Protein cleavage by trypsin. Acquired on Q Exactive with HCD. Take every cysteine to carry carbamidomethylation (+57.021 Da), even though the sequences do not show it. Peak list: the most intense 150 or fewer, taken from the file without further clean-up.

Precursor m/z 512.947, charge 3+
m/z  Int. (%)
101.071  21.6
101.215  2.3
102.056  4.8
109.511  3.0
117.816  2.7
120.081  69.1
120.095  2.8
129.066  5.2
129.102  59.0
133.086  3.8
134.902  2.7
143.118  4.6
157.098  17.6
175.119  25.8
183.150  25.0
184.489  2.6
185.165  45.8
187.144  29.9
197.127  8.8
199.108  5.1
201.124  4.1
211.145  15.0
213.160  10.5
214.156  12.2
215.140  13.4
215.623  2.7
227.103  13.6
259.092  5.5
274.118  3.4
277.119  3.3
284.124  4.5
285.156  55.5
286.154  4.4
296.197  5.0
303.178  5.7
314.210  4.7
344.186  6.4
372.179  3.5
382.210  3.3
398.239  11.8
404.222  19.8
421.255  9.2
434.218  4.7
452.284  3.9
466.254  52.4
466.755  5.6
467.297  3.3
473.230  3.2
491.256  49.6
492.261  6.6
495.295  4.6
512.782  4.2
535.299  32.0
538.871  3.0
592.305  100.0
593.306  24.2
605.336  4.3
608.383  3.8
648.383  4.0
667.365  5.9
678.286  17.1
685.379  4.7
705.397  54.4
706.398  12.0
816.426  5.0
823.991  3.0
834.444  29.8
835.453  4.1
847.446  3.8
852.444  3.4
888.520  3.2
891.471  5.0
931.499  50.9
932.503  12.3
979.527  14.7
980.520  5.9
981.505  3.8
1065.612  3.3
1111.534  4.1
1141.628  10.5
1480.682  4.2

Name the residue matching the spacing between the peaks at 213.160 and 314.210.
Observed difference: 101.050. Matching residue: threonine (T). Residue mass: 101.048.

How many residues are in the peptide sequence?
13 residues in total.

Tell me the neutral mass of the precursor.
1535.819 Da, i.e. (m/z − 1.00728) × 3.

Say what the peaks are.
y1 +R (175.119), y2 +Q (303.178), y3 +T (404.222), y4 +S (491.256), y5 +T (592.305), y6 +L (705.397), y7 +F (852.444), y8 +E (981.505), b2 +LV (213.160), b3 +T (314.210), b6 +LEE (685.379), y2-NH3 (286.154), y7-H2O (834.444), b3-H2O (296.197), b6-H2O (667.365), a2 (185.165), internal TL-CO (187.144), internal TL-H2O (197.127), internal VT (201.124), internal TL (215.140), internal EE (259.092), internal EF (277.119), internal LEE (372.179), Imm-Q (101.071), Imm-E (102.056), Imm-F (120.081), y4 iso1 (492.261), y5 iso1 (593.306), y6 iso1 (706.398), y7-H2O iso1 (835.453)

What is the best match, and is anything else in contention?
LVTLEEFLTSTQR (firm, 99%)
Probably mixed in: GVQIPLPEGINFVR, charge 3, m/z 513.63; its peaks: b2 (157.098), b3 (285.156), b4 (398.239), y3 (421.255), b5 (495.295), y4 (535.299), y5 (648.383), y8 (931.499)